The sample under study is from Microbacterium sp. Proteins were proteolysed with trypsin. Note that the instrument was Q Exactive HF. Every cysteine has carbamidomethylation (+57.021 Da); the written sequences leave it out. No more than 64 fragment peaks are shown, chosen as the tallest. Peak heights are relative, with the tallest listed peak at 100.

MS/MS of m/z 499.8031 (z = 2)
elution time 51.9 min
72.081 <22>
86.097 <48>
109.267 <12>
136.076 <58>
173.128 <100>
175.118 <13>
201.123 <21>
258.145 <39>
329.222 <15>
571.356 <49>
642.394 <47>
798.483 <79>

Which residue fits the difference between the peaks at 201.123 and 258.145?
For a gap of 57.022, the match is glycine (G), with residue mass 57.021.

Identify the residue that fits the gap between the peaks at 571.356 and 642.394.
The step is 71.038; alanine (A) has residue mass 71.037 and matches it.

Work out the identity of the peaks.
72.081 V immonium
86.097 L/I immonium
173.128 a2
175.118 y1
201.123 b2
258.145 b3
571.356 y5
642.394 y6
798.483 y8

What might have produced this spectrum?
- SLGVAPVTVR: 99%

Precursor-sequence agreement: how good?
The theoretical value, m/z 499.8033, yields a relative error of -0.4 ppm.

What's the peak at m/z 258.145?
Assignment for m/z 258.145: b3, i.e. the first 3 residues (SLG), charge 1+.

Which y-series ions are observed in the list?
y1, y5, y6 and y8.

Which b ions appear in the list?
b2 and b3.